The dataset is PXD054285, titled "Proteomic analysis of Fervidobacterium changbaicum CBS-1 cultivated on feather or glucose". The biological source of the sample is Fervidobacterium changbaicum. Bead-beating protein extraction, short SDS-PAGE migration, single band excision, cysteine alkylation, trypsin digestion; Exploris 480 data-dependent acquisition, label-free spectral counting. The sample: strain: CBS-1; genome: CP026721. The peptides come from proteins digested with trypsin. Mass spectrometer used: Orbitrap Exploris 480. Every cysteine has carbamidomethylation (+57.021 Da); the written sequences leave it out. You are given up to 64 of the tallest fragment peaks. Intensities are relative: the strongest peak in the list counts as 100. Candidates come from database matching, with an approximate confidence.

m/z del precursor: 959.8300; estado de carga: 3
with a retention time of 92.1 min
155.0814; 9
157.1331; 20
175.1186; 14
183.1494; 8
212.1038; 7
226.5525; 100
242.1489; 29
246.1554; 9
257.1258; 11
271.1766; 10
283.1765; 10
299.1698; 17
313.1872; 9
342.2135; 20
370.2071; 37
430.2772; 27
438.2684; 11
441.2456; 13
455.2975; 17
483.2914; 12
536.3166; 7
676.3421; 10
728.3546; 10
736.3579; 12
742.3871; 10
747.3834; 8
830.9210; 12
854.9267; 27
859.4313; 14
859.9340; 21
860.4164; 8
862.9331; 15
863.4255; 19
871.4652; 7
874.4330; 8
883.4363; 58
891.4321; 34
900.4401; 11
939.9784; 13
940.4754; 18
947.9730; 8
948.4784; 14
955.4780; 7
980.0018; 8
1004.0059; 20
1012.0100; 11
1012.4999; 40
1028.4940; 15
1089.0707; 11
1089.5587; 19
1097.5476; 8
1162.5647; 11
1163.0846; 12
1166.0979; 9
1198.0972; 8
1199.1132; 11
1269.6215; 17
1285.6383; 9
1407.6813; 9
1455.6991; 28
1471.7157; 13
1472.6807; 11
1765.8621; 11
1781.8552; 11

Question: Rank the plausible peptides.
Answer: AIGAGLAM[+15.9949]GIGAIGPGVGEGSIGAHAMDAIAR
Est. probability: 0.99

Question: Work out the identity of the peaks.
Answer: internal GP = 155.08, a2 = 157.13, y1 = 175.12, internal GPG = 212.10, b3 = 242.15, y2 = 246.16, internal IGAG = 299.17, b4 = 313.19, y3-NH3 = 342.21, b5 = 370.21, y4 = 430.28, a6 = 455.30, b6 = 483.29, b7-H2O = 536.32, y6 = 676.34, y15^2 = 728.35, y7 = 747.38, y18^2 = 854.93, b10 = 871.47, y19-H2O^2 = 874.43, y19^2 = 883.44, y20^2 = 939.98, y20^2 M+1 = 940.48, y9 = 955.48, y22^2 = 1004.01, y10 = 1012.50, y24^2 = 1089.07, y25^2 = 1162.56, y26-CH4SO^2 = 1166.10, y26^2 = 1198.10, y13 = 1269.62, y15 = 1455.70, y19 = 1765.86

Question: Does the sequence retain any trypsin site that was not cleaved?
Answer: None.

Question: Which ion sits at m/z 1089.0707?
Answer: m/z 1089.0707 = y24^2; the last 24 residues (GIGAIGPGVGEGSIGAHAMDAIAR), charge 2+.

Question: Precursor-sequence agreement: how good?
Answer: The calculated m/z comes out at 959.8285, for an error of +1.6 ppm.

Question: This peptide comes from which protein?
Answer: ATP synthase subunit c (atpE, A0ABX5QTZ1), residues 17 to 48.